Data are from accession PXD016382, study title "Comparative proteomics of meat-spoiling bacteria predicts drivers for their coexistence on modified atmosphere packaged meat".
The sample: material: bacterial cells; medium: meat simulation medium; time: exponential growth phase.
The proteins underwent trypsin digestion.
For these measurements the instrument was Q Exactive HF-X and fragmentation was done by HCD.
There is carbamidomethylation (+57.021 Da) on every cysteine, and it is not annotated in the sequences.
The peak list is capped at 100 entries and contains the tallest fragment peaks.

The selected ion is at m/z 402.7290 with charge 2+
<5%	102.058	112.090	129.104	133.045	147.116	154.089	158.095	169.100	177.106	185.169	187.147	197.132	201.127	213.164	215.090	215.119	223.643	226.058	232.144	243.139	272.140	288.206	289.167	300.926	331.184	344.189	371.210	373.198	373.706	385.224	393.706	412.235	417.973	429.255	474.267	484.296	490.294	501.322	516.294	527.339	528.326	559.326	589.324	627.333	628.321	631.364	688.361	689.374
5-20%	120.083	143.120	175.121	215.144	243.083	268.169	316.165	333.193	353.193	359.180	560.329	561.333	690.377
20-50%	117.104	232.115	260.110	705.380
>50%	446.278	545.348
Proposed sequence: VCVITGR (prob. 99%)
Molecular formula: C33H61N11O10S | Monoisotopic mass: 803.4324 Da | Precursor error: +13.8 ppm | Cleavages seen: 6 of 6 | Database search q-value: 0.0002 | Species: Carnobacterium divergens | Measured neutral mass: 803.443 Da | Order not fixed by the main ion series: none
Peak identities:
mz,ion
112.090,R-NH3 immonium
133.045,C(cam) immonium
158.095,y1-NH3
175.121,y1
185.169,internal-VI-CO
187.147,internal-IT-CO
197.132,internal-IT-H2O
213.164,internal-VI
215.119,y2-NH3
215.144,internal-IT
223.643,y4++
232.115,a2
232.144,y2
260.110,b2
316.165,y3-NH3
331.184,a3
333.193,y3
344.189,y6-H2O++
353.193,y6++
359.180,b3
373.198,internal-CVI
429.255,y4-NH3
446.278,y4
527.339,y5-H2O
528.326,y5-NH3
545.348,y5
705.380,y6